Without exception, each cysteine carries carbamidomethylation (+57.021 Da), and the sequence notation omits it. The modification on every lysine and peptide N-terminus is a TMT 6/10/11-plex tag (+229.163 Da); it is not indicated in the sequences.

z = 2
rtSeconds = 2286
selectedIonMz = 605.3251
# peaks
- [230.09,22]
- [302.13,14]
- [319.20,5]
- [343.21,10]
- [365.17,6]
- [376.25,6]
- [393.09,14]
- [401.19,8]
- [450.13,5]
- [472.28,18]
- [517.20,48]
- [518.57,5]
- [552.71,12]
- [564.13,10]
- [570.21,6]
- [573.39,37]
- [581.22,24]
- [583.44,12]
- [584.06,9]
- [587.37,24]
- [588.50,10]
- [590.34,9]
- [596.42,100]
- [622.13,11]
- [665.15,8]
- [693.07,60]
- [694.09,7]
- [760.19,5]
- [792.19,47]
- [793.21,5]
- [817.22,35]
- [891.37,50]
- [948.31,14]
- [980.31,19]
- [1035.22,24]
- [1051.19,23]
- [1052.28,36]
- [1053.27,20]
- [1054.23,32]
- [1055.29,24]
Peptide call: YGNEVVGSR
Match probability: 99%
Monoisotopic mass: 1208.6352 Da; Mass error: +0.3 ppm; Cleavages seen: 8 of 8; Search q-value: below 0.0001
Fragment assignments:
596.42,prec-H2O++
693.07,b4
891.37,b6
517.20,y5
792.19,b5
817.22,y8
1035.22,b8
393.09,b1
948.31,b7
564.13,b3
665.15,a4
694.09,b4 iso1
365.17,a1
319.20,y3
760.19,y7
450.13,b2
793.21,b5 iso1

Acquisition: Sampled organism(s): Mus musculus. Protease: trypsin. The fragmentation method was CID. Expect fragment mass errors of up to 0.5 m/z.